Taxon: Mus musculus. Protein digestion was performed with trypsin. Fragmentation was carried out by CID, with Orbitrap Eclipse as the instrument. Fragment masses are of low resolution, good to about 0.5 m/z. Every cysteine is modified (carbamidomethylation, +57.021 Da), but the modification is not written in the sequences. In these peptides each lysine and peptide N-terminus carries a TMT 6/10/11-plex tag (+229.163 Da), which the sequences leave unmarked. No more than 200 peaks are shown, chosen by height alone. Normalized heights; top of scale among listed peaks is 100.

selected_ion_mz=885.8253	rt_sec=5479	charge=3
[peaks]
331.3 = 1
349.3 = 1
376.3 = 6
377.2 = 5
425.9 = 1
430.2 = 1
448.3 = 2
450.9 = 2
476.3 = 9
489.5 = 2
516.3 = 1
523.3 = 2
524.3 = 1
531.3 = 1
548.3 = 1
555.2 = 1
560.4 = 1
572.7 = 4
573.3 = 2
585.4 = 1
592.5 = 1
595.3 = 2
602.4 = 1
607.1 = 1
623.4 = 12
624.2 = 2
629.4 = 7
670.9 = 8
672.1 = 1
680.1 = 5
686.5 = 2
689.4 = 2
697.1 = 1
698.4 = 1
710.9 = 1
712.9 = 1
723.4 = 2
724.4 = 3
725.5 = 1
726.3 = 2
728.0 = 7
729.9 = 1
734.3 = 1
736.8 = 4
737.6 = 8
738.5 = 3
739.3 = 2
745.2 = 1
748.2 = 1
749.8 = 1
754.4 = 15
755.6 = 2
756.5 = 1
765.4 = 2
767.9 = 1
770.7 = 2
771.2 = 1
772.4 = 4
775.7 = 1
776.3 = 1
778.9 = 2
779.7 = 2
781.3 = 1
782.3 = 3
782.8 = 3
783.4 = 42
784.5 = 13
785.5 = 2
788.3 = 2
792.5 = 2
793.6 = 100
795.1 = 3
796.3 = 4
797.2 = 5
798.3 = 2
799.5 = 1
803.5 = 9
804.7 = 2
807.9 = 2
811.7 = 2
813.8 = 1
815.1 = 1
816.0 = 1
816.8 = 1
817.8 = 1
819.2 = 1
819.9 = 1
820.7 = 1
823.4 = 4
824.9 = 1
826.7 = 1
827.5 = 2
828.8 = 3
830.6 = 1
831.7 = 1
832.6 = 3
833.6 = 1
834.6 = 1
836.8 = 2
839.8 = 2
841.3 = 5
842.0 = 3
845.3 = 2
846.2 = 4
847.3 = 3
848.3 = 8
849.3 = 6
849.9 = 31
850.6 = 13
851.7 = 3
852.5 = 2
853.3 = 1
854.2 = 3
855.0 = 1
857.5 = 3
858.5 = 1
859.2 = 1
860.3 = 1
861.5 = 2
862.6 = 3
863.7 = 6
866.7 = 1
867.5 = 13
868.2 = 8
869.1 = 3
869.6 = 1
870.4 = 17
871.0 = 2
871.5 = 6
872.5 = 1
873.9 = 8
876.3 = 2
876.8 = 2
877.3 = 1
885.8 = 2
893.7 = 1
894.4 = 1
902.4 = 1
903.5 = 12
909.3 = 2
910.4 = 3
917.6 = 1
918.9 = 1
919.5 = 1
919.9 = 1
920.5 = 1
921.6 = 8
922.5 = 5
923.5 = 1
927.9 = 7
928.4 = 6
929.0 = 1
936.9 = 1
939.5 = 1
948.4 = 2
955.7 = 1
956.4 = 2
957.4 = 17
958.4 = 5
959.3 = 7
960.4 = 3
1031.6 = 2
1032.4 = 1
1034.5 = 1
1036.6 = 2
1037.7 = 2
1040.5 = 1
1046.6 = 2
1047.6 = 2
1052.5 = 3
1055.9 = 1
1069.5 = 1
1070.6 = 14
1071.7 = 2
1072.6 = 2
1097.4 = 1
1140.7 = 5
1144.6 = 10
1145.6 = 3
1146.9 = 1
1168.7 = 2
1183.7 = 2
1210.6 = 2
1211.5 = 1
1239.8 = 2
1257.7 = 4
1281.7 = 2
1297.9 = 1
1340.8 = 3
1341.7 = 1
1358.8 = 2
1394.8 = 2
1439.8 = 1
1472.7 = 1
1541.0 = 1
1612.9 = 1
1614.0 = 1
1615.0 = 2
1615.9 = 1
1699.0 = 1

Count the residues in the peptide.
Residue count: 19.

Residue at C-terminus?
Lysine, written K.

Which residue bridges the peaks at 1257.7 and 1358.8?
The difference is 101.1, which corresponds to threonine (T), residue mass 101.0.

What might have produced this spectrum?
TMNLNPMILTNILSSPYFK, probability 99%

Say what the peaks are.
[(376.3, "y1"), (523.3, "y2"), (629.4, "b9++"), (680.1, "b10++"), (736.8, "b11++"), (783.4, "y4"), (784.5, "y4 iso1"), (793.6, "b12++"), (803.5, "b5"), (849.9, "b13++"), (870.4, "y5"), (957.4, "y6"), (958.4, "y6 iso1"), (1031.6, "b7"), (1032.4, "b7 iso1"), (1052.5, "y7-H2O"), (1070.6, "y7"), (1071.7, "y7 iso1"), (1140.7, "b18++"), (1144.6, "b8"), (1145.6, "b8 iso1"), (1257.7, "b9"), (1358.8, "b10")]

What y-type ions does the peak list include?
y1, y2, y4, y5, y6 and y7.

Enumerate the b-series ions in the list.
b5, b7, b8, b9, b10, b11, b12, b13 and b18.

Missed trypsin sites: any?
No missed cleavages.